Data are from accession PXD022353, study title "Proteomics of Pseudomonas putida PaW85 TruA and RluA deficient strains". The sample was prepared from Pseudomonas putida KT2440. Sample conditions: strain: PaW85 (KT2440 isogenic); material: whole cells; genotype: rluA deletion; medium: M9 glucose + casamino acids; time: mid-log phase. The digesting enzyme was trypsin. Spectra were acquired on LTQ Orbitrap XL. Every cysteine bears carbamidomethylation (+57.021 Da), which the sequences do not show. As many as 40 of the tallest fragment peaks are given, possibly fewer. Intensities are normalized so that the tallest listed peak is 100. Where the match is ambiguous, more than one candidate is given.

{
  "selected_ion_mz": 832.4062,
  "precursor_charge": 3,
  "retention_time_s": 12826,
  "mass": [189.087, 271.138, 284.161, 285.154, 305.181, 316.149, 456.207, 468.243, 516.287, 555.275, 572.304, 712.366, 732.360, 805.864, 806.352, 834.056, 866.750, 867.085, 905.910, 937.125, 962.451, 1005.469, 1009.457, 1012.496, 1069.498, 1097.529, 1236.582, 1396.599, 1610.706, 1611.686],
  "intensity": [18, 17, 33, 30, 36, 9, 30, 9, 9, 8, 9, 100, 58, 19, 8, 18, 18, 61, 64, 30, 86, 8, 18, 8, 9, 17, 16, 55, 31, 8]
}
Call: STLGNVLSIDVCNLCHPFYTGK
Assignment confidence: secure
Calculated mass: 2494.1985 Da | Precursor error: -0.7 ppm | Backbone bonds with an ion: 11 of 21 | Protein: Large ribosomal subunit protein bL31 (rpmE, Q88CU3) | Measured neutral mass: 2494.197 Da
Matched peaks:
189.09  b2
271.14  internal-GNV
284.16  b3-18
285.15  internal-LGN
305.18  y3
316.15  internal-SID
456.21  b5-17
468.24  y4
555.28  b6-17
572.30  b6
712.37  y6
805.86  y13^2+
905.91  y15^2+
962.45  y16^2+
1005.47  b18-18^2+
1009.46  y8
1097.53  y19^2+
1236.58  y10
1396.60  y11
1610.71  y13